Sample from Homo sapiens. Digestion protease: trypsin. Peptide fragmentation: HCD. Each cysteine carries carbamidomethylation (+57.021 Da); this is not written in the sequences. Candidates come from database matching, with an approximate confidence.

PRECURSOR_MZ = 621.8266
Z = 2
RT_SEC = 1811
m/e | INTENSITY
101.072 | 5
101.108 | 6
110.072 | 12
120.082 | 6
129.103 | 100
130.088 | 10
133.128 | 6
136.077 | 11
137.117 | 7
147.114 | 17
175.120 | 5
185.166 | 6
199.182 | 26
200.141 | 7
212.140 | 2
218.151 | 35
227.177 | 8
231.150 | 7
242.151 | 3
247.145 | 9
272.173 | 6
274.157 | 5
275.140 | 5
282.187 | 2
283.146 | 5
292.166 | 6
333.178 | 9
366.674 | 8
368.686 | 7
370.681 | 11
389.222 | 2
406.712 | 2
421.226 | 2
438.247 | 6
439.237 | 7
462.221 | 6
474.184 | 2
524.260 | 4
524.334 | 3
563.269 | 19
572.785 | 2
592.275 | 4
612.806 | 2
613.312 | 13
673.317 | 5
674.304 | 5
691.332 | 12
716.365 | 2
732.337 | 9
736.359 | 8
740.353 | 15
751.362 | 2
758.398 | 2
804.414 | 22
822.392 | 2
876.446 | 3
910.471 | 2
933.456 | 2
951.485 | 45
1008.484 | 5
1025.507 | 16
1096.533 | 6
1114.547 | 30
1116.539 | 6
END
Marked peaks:
147.114,y1 +K
218.151,y2 +A
333.178,y3 +D
462.221,y4 +E
563.269,y5 +T
691.332,y6 +Q
804.414,y7 +L
951.485,y8 +F
1114.547,y9 +Y
292.166,b2 +KY
439.237,b3 +F
910.471,b7
1025.507,b8 +D
1096.533,b9 +A
129.103,y1-18
130.088,y1-17
200.141,y2-18
673.317,y6-18
674.304,y6-17
274.157,b2-18
275.140,b2-17
421.226,b3-18
1008.484,b8-17
101.108,a1
613.312,precursor-17^2
242.151,internal LQ
389.222,internal FLQ
474.184,internal QTED
101.072,imm(Q)
120.082,imm(F)
136.077,imm(Y)
ID: KYFLQTEDAK
ID confidence: very strong, 99%
Alternative assignments: nothing close
Error: +7.6 ppm
Share of listed intensity explained: 68%
Bonds covered: 9 of 9
From protein: Pseudouridylate synthase PUS7L (PUS7L, Q9H0K6)
Protein positions: 476-485
Precursor neutral mass: 1241.639 Da
Residues whose order the peaks leave open: none